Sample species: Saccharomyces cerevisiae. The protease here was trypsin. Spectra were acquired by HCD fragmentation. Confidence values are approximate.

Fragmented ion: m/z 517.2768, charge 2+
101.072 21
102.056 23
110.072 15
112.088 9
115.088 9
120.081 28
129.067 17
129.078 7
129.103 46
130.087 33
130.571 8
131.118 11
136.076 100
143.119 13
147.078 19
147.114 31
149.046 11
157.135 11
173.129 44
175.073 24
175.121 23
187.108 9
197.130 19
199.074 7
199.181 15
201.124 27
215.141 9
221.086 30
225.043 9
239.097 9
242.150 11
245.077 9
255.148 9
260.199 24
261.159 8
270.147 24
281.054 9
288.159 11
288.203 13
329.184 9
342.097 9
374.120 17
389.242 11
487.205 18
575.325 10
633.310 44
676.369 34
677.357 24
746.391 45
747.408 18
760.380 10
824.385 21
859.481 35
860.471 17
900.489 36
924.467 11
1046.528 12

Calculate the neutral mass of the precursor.
The expression (m/z − 1.00728) × 2 evaluates to 1032.539 Da.

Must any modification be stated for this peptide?
Nope.

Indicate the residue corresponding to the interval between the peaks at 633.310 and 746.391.
The residue mass of leucine or isoleucine (L/I) is 113.084, which matches the gap of 113.081.

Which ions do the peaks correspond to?
129.103 y1-H2O, 746.391 y6, 633.310 y5, 859.481 y7, 130.087 y1-NH3, 147.114 y1, 175.073 b2, 260.199 y2, 270.147 b3-H2O, 102.056 imm E, 147.078 a2, 487.205 internal IDEE, 374.120 internal DEE, 389.242 y3, 288.159 b3

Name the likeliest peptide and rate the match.
SSLIDEELK [99%]

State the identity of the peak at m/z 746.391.
m/z 746.391 corresponds to y6, i.e. the last 6 residues (IDEELK), charge 1+.